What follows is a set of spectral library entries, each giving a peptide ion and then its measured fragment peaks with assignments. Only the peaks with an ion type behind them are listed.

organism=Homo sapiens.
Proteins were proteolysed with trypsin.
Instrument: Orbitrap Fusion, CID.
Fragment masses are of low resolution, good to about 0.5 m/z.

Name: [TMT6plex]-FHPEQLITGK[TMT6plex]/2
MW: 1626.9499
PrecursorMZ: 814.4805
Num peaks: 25
349.23 8 a1
376.22 3 y1
377.17 24 b1
433.22 9 y2
486.20 17 a2
514.19 39 b2
534.30 21 y3
617.29 17 y9-H2O(2+)
626.33 12 y9(2+)
647.38 12 y4
740.33 8 b4
760.50 8 y5
805.47 10 p-H2O(2+)
868.54 5 b5
871.42 3 y6-NH3
888.45 8 y6
981.43 9 b6
1017.53 8 y7
1094.51 13 b7
1114.57 100 y8
1115.55 15 y8 M+1
1177.49 5 b8-H2O
1233.57 4 y9-H2O
1251.64 18 y9
1252.60 6 b9
ID confidence: 0.99